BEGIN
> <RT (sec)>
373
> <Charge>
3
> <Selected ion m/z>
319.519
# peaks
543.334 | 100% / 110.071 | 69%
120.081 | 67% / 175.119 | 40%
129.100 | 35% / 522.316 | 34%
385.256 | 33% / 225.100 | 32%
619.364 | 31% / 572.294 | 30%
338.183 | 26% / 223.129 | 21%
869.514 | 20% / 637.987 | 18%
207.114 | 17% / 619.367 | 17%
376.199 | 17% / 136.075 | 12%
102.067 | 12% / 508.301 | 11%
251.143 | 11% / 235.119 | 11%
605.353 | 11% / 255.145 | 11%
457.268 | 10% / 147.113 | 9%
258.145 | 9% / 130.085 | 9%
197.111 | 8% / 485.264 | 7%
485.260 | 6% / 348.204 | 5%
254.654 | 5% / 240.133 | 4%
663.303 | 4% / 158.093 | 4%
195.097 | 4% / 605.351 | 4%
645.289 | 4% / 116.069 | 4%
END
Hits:
* SHIPHIPR (confidence 0.99)
PTMs: none
Formula: C43H69N15O10
Calculated monoisotopic mass: 955.5352 Da
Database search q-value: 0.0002
Observed mass: 955.535 Da
Identified fragments:
* 175.119 = y1
* 385.256 = y3
* 522.316 = y4
* 619.367 = y5
* 869.514 = y7
* 225.100 = b2
* 338.183 = b3
* 572.294 = b5
* 158.093 = y1-NH3
* 255.145 = y2-NH3
* 235.119 = internal PH
* 348.204 = internal HIP
* 485.264 = internal HIPH
* 110.071 = H immonium

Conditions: Cleaved with trypsin.